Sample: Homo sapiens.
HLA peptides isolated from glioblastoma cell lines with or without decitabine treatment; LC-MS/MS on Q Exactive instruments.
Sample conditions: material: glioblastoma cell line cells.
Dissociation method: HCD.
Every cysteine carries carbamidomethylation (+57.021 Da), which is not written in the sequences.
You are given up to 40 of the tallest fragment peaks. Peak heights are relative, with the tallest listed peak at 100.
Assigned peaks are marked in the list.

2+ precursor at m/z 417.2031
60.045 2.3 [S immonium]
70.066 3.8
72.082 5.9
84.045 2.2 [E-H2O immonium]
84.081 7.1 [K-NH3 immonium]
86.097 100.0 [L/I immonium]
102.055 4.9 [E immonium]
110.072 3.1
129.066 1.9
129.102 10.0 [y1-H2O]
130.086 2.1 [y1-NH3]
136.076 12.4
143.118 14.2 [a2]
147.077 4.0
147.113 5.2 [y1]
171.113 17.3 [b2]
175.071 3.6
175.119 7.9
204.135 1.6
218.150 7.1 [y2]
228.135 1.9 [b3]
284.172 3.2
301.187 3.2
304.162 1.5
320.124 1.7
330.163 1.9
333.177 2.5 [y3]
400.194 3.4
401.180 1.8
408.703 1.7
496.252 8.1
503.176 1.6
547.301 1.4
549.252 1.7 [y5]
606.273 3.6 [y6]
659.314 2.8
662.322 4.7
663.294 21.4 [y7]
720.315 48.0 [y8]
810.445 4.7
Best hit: LGGGSEDAK
ID confidence: 99%
Molecular formula: C33H56N10O15
Monoisotopic mass: 832.3927 Da
Share of listed intensity explained: 74%
Bond coverage: 7 of 8
Source protein: RAC-alpha serine/threonine-protein kinase (AKT1, P31749)
Stretches of unproven order: S5-E6